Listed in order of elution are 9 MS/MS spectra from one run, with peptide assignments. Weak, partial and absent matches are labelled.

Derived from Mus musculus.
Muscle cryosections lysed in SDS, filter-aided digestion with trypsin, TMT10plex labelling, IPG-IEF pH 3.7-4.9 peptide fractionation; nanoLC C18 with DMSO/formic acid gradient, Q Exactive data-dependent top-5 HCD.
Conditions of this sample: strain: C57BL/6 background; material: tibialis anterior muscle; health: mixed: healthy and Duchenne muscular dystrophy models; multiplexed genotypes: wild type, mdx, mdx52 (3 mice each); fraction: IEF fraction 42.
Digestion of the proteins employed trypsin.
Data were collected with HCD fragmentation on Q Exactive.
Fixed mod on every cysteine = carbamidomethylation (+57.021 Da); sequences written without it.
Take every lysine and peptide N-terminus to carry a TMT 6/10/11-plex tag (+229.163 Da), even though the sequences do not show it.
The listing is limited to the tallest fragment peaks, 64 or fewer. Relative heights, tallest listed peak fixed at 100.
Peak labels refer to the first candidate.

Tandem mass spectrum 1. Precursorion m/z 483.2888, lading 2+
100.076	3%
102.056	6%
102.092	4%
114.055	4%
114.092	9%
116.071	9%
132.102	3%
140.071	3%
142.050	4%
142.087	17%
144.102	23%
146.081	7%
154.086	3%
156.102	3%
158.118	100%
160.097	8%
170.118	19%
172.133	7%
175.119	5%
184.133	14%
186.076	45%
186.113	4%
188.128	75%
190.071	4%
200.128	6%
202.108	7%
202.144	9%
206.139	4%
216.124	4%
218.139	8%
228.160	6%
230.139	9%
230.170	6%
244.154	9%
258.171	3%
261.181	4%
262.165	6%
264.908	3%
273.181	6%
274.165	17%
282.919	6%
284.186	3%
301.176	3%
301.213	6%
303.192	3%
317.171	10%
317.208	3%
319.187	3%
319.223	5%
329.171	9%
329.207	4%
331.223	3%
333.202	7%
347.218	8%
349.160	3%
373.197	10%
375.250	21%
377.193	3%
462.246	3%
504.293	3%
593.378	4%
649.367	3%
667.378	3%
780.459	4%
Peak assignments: no assignments
Leading candidate: no reliable match
Measured neutral mass: 964.563 Da

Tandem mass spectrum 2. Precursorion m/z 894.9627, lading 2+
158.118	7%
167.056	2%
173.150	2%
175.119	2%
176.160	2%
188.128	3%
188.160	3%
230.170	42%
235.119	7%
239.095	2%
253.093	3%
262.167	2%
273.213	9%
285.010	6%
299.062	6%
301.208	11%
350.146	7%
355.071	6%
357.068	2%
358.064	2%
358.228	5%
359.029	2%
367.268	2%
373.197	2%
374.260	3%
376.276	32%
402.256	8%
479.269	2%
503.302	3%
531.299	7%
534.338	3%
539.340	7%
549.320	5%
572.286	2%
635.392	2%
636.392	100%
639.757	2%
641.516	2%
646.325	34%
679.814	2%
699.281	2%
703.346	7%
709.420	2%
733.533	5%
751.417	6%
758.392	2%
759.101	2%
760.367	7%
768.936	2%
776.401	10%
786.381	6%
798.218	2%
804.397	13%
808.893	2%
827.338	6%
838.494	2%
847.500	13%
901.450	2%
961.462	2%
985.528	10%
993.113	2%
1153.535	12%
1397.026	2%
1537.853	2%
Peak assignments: 376.276 (y1), 539.340 (y2), 636.392 (y3), 751.417 (y4), 985.528 (y6), 301.208 (b1), 402.256 (b2), 531.299 (b3), 646.325 (b4), 703.346 (b5), 804.397 (b6), 901.450 (b7), 1153.535 (b9), 786.381 (b6-H2O), 273.213 (a1), 374.260 (a2), 503.302 (a3), 776.401 (a6), 235.119 (int. PH), 253.093 (int. HD), 350.146 (int. PHD), 230.170 (whole tag)
Leading candidate: ATEDGTPHDPYK [0.99]
Share of listed intensity explained: 72%; Backbone bonds with an ion: 11 of 11; Source protein: Oxysterol-binding protein 1 (Osbp, Q3B7Z2); Measured neutral mass: 1787.911 Da

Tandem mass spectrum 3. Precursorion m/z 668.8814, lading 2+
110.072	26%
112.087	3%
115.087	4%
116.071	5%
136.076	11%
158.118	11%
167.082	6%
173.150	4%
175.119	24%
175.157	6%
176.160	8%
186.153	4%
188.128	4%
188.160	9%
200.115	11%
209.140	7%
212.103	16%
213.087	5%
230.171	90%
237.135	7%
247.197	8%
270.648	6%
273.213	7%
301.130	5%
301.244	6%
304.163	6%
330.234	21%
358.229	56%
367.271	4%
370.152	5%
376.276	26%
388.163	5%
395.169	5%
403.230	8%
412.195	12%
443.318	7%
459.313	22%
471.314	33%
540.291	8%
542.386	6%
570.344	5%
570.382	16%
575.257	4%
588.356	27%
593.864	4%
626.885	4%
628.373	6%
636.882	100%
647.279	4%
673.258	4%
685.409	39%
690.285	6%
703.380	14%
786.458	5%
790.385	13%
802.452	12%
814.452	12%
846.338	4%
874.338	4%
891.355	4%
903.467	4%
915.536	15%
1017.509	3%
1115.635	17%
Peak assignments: 376.276 (y1), 358.229 (b1), 471.314 (b2), 570.382 (b3), 685.409 (b4), 814.452 (b5), 459.313 (y2-CH4SO), 588.356 (y3-CH4SO), 703.380 (y4-CH4SO), 802.452 (y5-CH4SO), 915.536 (y6-CH4SO), 330.234 (a1), 443.318 (a2), 542.386 (a3), 786.458 (a5), 636.882 (precursor-CH4SO²⁺), 230.171 (whole tag)
Leading candidate: QLVDEM(+15.99)K [0.99]
Share of listed intensity explained: 60%; Backbone bonds with an ion: 6 of 6; Source protein: Structural maintenance of chromosomes flexible hinge domain-containing protein 1 (Smchd1, Q6P5D8); Measured neutral mass: 1335.748 Da

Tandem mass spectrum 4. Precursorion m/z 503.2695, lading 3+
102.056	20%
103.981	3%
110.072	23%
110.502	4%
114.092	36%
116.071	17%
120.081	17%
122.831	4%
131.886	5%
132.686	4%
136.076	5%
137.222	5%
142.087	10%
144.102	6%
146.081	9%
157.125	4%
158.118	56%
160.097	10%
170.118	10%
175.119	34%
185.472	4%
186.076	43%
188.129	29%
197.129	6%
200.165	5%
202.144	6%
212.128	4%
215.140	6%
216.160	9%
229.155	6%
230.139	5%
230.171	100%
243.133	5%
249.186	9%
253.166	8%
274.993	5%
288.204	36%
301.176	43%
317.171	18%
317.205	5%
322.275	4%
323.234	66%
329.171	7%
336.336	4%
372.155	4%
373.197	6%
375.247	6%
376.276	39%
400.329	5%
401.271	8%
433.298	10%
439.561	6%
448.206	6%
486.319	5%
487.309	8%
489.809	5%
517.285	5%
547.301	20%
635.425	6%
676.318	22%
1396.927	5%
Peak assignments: no assignments
Leading candidate: unassigned
Measured neutral mass: 1506.787 Da

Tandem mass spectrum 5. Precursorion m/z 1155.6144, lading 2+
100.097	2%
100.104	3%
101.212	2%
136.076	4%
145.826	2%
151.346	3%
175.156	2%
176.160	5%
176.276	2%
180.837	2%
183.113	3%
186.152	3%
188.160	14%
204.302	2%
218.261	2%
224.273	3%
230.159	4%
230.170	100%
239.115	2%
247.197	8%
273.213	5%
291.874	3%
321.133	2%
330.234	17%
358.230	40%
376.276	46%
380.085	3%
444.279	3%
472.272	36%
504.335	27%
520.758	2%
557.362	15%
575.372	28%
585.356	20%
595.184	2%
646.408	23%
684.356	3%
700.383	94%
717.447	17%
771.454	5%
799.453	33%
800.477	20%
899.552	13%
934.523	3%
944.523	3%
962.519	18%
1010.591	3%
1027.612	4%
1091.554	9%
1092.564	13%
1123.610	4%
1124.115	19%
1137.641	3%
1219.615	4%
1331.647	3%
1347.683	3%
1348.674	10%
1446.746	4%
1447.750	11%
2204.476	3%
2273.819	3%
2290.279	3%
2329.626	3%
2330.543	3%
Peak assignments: 376.276 (y1), 504.335 (y2), 575.372 (y3), 646.408 (y4), 717.447 (y5), 358.230 (b1), 472.272 (b2), 585.356 (b3), 700.383 (b4), 799.453 (b5), 962.519 (b6), 1091.554 (b7), 1219.615 (b8), 1347.683 (b9), 1446.746 (b10), 899.552 (y7-CH4SO), 1027.612 (y8-CH4SO), 330.234 (a1), 444.279 (a2), 557.362 (a3), 771.454 (a5), 934.523 (a6), 1123.610 (precursor-CH4SO²⁺), 136.076 (imm(Y)), 230.170 (whole tag), 1092.564 (b7 M+1)
Leading candidate: QNLDVYEQQVM(+15.99)AAAQK [0.99]
Share of listed intensity explained: 77%; Backbone bonds with an ion: 15 of 15; Source protein: Biotinidase (Btd, Q8CIF4); Measured neutral mass: 2309.214 Da

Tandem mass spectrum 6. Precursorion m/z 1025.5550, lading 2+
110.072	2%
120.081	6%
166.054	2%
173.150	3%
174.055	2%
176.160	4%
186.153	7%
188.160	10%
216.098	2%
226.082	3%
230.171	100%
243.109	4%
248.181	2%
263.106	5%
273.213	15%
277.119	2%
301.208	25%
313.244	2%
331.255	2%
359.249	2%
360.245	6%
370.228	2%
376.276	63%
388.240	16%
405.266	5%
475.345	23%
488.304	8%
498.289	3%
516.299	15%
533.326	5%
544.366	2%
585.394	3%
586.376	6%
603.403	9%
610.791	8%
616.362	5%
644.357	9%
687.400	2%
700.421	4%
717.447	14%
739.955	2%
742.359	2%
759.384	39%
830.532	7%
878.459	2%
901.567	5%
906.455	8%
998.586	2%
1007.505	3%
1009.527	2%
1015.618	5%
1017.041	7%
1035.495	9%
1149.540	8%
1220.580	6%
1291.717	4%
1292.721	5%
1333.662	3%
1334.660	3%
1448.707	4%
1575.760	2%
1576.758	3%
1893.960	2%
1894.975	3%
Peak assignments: 376.276 (y1), 475.345 (y2), 603.403 (y3), 717.447 (y4), 830.532 (y5), 901.567 (y6), 1015.618 (y7), 1291.717 (y9), 301.208 (b1), 388.240 (b2), 516.299 (b3), 644.357 (b4), 759.384 (b5), 906.455 (b6), 1035.495 (b7), 1149.540 (b8), 1220.580 (b9), 1333.662 (b10), 1575.760 (b12), 359.249 (y1-NH3), 585.394 (y3-H2O), 586.376 (y3-NH3), 700.421 (y4-NH3), 998.586 (y7-NH3), 370.228 (b2-H2O), 498.289 (b3-H2O), 742.359 (b5-NH3), 273.213 (a1), 360.245 (a2), 488.304 (a3), 616.362 (a4), 878.459 (a6), 1007.505 (a7), 1017.041 (precursor-NH3²⁺), 216.098 (int. SQ), 243.109 (int. NQ), 277.119 (int. FE), 120.081 (imm(F)), 230.171 (whole tag), 1292.721 (y9 M+1), 1334.660 (b10 M+1), 1576.758 (b12 M+1)
Leading candidate: ASQQDFENALNQVK [0.99]
Share of listed intensity explained: 85%; Backbone bonds with an ion: 13 of 13; Source protein: Enoyl-CoA delta isomerase 2 (Eci2, Q9WUR2); Measured neutral mass: 2049.095 Da

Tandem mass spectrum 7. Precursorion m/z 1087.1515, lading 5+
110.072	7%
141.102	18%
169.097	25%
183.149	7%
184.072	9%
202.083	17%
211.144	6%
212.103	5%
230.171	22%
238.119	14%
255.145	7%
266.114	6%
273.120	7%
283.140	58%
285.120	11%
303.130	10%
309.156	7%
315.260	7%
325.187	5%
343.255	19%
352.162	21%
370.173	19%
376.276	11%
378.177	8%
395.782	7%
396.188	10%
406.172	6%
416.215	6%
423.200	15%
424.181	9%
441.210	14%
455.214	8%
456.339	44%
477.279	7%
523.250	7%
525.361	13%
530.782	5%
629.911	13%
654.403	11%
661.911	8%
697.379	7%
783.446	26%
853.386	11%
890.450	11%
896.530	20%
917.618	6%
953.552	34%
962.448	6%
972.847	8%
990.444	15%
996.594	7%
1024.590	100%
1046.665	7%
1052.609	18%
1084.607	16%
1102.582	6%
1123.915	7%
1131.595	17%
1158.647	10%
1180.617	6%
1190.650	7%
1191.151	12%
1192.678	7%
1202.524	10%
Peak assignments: no assignments
Leading candidate: not identified
Measured neutral mass: 5430.721 Da

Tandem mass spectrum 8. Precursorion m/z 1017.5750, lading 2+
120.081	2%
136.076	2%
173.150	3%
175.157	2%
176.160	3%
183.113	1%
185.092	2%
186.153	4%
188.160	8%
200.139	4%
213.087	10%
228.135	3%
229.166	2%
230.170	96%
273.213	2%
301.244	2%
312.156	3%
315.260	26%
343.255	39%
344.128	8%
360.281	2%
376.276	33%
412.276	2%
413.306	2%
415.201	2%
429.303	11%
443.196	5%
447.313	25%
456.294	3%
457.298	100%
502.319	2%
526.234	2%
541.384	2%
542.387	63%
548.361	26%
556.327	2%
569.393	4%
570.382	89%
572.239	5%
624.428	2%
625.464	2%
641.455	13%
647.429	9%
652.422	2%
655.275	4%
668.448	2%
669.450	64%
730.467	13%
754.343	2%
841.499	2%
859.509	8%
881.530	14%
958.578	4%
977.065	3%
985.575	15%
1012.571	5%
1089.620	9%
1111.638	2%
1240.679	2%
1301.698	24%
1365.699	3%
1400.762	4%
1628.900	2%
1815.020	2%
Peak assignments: 376.276 (y1), 447.313 (y2), 548.361 (y3), 647.429 (y4), 1365.699 (y10), 343.255 (b1), 457.298 (b2), 570.382 (b3), 669.450 (b4), 881.530 (b6), 1012.571 (b7), 1111.638 (b8), 1240.679 (b9), 730.467 (y5-CH4SO), 859.509 (y6-CH4SO), 958.578 (y7-CH4SO), 1089.620 (y8-CH4SO), 1301.698 (y10-CH4SO), 1400.762 (y11-CH4SO), 652.422 (b4-NH3), 315.260 (a1), 429.303 (a2), 542.387 (a3), 641.455 (a4), 985.575 (precursor-CH4SO²⁺), 185.092 (int. PD-CO), 200.139 (int. NI-CO), 213.087 (int. PD), 228.135 (int. NI), 312.156 (int. VPD), 344.128 (int. PDM), 443.196 (int. VPDM), 572.239 (int. PDMVE), 230.170 (whole tag)
Leading candidate: INIVPDMVEM(+15.99)VTAK [0.99]
Share of listed intensity explained: 91%; Backbone bonds with an ion: 12 of 13; Source protein: Nebulin (Neb, A0A571BF58); Measured neutral mass: 2033.135 Da

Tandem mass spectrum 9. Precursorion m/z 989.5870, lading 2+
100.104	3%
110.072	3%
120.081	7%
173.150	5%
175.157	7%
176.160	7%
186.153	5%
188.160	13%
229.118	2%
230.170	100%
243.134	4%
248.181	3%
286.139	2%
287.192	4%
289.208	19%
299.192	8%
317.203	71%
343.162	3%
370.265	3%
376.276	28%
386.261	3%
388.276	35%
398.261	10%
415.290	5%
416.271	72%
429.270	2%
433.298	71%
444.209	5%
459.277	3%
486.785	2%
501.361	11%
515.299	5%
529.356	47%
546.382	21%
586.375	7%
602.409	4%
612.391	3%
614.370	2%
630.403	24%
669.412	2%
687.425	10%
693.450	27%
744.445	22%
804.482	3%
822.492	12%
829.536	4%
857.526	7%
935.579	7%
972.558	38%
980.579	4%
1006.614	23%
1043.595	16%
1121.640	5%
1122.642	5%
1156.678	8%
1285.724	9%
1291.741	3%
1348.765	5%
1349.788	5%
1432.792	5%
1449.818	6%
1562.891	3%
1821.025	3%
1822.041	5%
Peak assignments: 376.276 (y1), 433.298 (y2), 546.382 (y3), 693.450 (y4), 822.492 (y5), 935.579 (y6), 1006.614 (y7), 1121.640 (y8), 1291.741 (y10), 1348.765 (y11), 1449.818 (y12), 1562.891 (y13), 317.203 (b1), 416.271 (b2), 529.356 (b3), 630.403 (b4), 687.425 (b5), 744.445 (b6), 857.526 (b7), 972.558 (b8), 1043.595 (b9), 1156.678 (b10), 1285.724 (b11), 1432.792 (b12), 415.290 (y2-H2O), 804.482 (y5-H2O), 398.261 (b2-H2O), 612.391 (b4-H2O), 669.412 (b5-H2O), 289.208 (a1), 388.276 (a2), 501.361 (a3), 602.409 (a4), 829.536 (a7), 980.579 (precursor-H2O²⁺), 229.118 (int. LD), 243.134 (int. LE), 286.139 (int. GLD), 343.162 (int. GGLD), 120.081 (imm(F)), 230.170 (whole tag), 1122.642 (y8 M+1)
Leading candidate: SVLTGGLDALEFIGK [0.99]
Share of listed intensity explained: 88%; Backbone bonds with an ion: 14 of 14; Source protein: Protein Noxp20 (Fam114a1, Q9D281); Measured neutral mass: 1977.159 Da